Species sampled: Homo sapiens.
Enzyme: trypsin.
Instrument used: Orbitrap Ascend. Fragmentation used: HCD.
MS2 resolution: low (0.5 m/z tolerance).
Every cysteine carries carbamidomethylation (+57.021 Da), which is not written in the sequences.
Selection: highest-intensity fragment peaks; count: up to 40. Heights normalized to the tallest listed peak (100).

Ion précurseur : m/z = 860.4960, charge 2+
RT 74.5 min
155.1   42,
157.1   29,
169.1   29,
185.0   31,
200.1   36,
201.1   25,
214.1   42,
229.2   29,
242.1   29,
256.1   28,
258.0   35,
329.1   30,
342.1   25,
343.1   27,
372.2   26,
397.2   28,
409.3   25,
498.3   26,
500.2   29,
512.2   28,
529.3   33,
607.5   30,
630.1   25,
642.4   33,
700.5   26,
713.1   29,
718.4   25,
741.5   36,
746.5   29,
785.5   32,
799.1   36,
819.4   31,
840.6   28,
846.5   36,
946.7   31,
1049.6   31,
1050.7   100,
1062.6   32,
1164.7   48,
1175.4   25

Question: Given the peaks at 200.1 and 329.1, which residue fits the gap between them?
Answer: The gap is 129.0, which matches glutamate (E), residue mass 129.0.

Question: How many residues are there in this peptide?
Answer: Residue count: 15.

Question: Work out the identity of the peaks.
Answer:
y9: 1050.7
y10: 1164.7
y1: 155.1
y6: 741.5
b2: 200.1
y5: 642.4
y4: 529.3
b3: 329.1
y3-H2O: 397.2
y7: 840.6
y4-NH3: 512.2

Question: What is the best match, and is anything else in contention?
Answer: AQENLNPLVVLNLFK[Label:13C(6)15N(2)] - very strong